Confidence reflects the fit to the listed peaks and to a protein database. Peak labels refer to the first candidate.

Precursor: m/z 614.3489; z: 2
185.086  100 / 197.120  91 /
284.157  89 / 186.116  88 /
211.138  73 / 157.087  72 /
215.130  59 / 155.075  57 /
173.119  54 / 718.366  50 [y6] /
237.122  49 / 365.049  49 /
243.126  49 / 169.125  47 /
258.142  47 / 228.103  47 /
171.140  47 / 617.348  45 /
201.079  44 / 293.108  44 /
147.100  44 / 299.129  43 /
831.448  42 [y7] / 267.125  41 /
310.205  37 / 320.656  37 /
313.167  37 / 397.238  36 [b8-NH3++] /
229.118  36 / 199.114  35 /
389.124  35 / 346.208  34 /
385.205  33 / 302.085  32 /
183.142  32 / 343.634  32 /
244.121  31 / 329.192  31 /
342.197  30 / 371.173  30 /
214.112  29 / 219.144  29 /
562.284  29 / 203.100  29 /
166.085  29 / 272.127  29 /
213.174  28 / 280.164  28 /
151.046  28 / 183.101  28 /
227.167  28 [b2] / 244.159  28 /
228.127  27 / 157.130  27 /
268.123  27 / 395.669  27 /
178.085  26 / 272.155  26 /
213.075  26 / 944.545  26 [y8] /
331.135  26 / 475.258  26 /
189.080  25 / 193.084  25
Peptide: ILGLLGKDDQR
Certainty: fairly high
Modifications: none | Elemental formula: C53H94N16O17 | Intensity explained: 7% | Bond coverage: 4 of 10 | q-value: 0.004 | Order not fixed by the main ion series: G6-R11

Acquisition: Proteolysis: trypsin.